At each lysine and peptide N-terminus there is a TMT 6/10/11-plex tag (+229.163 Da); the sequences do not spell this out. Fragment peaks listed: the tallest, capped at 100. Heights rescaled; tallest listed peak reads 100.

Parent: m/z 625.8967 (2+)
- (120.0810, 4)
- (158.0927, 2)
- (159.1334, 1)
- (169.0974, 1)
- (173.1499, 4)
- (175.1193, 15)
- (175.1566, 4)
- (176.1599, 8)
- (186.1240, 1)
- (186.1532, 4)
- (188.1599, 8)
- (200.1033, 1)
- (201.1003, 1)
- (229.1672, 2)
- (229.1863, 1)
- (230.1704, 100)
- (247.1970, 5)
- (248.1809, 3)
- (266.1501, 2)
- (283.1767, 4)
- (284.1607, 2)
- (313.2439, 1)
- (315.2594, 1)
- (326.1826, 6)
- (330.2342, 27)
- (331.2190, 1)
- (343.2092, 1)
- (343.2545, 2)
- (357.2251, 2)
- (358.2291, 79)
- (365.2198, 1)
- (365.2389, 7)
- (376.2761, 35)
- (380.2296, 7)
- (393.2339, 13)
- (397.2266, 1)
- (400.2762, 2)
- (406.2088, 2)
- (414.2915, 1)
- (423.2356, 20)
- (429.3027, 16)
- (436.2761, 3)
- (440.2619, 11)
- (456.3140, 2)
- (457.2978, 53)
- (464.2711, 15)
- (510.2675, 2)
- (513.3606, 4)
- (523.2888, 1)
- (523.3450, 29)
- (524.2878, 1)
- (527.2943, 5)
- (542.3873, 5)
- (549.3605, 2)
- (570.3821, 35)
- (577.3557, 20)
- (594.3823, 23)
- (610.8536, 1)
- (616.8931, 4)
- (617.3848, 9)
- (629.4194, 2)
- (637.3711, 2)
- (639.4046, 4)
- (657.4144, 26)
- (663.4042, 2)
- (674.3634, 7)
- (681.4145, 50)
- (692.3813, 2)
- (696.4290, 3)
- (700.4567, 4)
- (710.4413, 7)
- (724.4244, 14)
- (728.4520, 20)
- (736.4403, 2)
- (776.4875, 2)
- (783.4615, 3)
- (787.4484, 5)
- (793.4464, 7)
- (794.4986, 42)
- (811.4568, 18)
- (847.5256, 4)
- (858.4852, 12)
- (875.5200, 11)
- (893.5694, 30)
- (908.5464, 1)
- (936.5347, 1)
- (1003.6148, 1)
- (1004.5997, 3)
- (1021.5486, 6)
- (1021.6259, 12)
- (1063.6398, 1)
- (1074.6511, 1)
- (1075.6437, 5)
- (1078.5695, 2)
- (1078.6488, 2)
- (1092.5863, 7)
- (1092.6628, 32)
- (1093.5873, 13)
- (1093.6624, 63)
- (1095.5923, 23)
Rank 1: QVLSAFK [99%]
Mods: only the fixed ones
Chemical formula: C53[13C]8H101N11[15N]2O14
Observed mass: 1249.779 Da
Order taken from the database: none
Labelled peaks:
| m/z | ion |
|---|---|
| 120.0810 | immonium F |
| 230.1704 | tag ion |
| 330.2342 | a1 |
| 358.2291 | b1 |
| 376.2761 | y1 |
| 429.3027 | a2 |
| 457.2978 | b2 |
| 523.3450 | y2 |
| 542.3873 | a3 |
| 570.3821 | b3 |
| 577.3557 | y3-NH3 |
| 594.3823 | y3 |
| 616.8931 | p-H2O^2+ |
| 617.3848 | p-NH3^2+ |
| 629.4194 | a4 |
| 639.4046 | b4-H2O |
| 657.4144 | b4 |
| 663.4042 | y4-H2O |
| 681.4145 | y4 |
| 700.4567 | a5 |
| 710.4413 | b5-H2O |
| 728.4520 | b5 |
| 776.4875 | y5-H2O |
| 794.4986 | y5 |
| 847.5256 | a6 |
| 875.5200 | b6 |
| 893.5694 | y6 |

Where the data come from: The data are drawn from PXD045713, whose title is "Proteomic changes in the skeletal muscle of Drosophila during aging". Species: Drosophila melanogaster. Sample conditions: run type: fraction series; strain: w1118; material: thorax (skeletal muscle), male; mixed conditions: age 1 week and 8 weeks; fraction: 14. The protease used was trypsin. Fragmentation was carried out by HCD, with Orbitrap Fusion as the instrument.